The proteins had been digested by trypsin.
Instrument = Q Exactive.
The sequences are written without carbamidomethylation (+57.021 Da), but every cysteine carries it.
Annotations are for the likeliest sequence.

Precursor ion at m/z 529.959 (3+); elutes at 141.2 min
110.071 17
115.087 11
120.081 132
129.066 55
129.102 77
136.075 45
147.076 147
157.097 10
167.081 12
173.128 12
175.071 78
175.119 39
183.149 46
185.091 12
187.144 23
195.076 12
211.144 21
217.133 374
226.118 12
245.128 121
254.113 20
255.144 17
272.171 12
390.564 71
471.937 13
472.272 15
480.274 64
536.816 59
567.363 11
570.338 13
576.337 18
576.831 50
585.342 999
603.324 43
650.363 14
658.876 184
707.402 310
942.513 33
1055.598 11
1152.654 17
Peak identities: 175.12 -> y1, 272.17 -> y2, 603.32 -> y5, 480.27 -> y8^2, 536.82 -> y9^2, 585.34 -> y10^2, 658.88 -> y11^2, 707.40 -> y12^2, 471.94 -> y12^3, 175.07 -> b2, 255.14 -> y2-NH3, 245.13 -> y4-NH3^2, 942.51 -> y8-NH3, 1055.60 -> y9-NH3, 1152.65 -> y10-NH3, 576.34 -> y10-H2O^2, 576.83 -> y10-NH3^2, 650.36 -> y11-NH3^2, 254.11 -> b3-H2O, 147.08 -> a2, 157.10 -> int(SP-CO), 167.08 -> int(SP-H2O), 183.15 -> int(PL-CO), 185.09 -> int(SP), 211.14 -> int(PL), 567.36 -> int(PLSLR), 120.08 -> imm(F), 472.27 -> y12^3 iso1
Peptide: SSPFPLSLRPFSPR 0.99
PTMs: none
Intensity explained: 78%
Residues the ladder does not order: S7-R9, P10-S12